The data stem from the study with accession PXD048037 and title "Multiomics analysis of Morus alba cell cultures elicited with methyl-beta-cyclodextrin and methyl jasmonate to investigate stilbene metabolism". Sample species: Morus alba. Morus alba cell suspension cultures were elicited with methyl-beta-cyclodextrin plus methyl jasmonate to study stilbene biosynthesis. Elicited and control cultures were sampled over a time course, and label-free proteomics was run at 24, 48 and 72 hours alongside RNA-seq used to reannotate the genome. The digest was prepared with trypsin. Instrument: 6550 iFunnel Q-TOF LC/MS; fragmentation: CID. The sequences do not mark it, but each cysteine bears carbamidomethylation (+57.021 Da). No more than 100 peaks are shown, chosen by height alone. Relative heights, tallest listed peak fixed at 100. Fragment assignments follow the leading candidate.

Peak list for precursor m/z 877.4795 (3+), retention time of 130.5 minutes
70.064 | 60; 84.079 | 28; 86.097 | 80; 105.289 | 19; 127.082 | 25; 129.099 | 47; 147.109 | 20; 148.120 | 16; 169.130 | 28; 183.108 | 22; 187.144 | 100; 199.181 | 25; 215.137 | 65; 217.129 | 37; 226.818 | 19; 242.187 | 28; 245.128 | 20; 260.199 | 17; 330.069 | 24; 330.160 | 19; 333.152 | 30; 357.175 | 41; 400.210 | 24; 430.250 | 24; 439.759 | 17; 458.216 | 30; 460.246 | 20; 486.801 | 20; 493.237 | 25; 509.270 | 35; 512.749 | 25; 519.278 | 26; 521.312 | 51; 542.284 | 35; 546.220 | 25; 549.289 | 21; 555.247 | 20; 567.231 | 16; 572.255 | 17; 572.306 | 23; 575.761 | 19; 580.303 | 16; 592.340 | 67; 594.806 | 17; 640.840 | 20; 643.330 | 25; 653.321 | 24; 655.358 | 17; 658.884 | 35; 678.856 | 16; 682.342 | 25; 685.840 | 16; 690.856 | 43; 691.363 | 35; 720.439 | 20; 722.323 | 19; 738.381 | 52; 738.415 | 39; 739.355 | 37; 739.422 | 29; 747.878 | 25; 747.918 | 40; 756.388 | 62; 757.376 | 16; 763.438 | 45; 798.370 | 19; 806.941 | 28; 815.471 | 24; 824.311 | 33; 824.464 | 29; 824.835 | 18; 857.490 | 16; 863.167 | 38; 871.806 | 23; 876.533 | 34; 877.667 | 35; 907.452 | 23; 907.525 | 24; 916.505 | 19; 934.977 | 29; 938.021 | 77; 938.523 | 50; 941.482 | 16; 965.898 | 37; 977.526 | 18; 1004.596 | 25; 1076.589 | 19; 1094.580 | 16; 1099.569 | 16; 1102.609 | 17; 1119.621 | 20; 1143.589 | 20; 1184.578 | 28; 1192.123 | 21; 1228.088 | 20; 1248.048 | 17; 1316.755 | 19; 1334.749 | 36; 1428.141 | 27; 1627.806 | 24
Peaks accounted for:
mz,ion
260.199,y2
521.312,y4
592.340,y5
763.438,y6
1004.596,y8
1119.621,y9
938.021,y16++
215.137,b2
756.388,b7
1184.578,b11
242.187,y2-H2O
430.250,y7-NH3++
1102.609,y9-NH3
738.381,b7-H2O
739.355,b7-NH3
187.144,a2
871.806,precursor-NH3+++
357.175,int ENL
70.064,imm. P
84.079,imm. K-NH3
86.097,imm. L/I
938.523,y16++ isotope
Ranking:
  TLANENLPSPFLTLDQLK(carb)ANFLK (0.40)